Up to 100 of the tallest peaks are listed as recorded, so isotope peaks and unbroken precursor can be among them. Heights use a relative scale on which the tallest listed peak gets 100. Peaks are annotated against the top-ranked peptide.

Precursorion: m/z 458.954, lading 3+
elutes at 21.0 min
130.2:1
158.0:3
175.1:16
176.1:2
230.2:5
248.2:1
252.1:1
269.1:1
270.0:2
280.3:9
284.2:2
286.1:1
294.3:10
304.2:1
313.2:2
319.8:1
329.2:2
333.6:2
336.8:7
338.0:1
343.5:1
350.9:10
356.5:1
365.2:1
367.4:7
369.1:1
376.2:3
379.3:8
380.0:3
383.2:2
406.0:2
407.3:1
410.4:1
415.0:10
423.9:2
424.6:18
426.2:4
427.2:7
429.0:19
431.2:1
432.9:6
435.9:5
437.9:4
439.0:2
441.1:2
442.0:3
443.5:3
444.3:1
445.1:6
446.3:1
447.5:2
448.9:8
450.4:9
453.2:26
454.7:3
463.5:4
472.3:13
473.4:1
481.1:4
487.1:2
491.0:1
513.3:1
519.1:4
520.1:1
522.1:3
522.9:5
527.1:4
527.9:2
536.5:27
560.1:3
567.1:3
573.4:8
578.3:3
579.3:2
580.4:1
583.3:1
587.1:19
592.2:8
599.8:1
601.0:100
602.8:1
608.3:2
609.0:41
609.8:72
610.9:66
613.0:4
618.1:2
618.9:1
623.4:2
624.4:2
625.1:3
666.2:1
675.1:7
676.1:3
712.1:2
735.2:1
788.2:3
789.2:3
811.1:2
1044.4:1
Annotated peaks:
175.1 y1
519.1 y4
675.1 y6
788.2 y7
587.1 b1
294.3 b1^2+
350.9 b2^2+
379.3 b3^2+
429.0 b4^2+
472.3 b5^2+
536.5 b6^2+
601.0 b7^2+
415.0 y3-NH3
592.2 b7-NH3^2+ or b7-H2O^2+
453.2 precursor-H2O^3+
520.1 y4 isotope
676.1 y6 isotope
First choice: (+229.16)-K(+229.16)LGVSQER (99%)
Explained intensity: 41%; Cleavages seen: 7 of 7; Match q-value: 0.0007; Source protein: Leucine-rich repeat and calponin homology domain-containing protein 2 (Lrch2, Q3UMG5); Protein positions: 729-736; Protein's organism: Mus musculus; Precursor neutral mass: 1373.840 Da

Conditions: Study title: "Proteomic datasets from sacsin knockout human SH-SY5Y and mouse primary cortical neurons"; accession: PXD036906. The biological source of the sample is Mus musculus. Proteins were cut into peptides with trypsin. Fragmentation by CID. Low-resolution MS/MS; allow 0.5 m/z on fragment masses.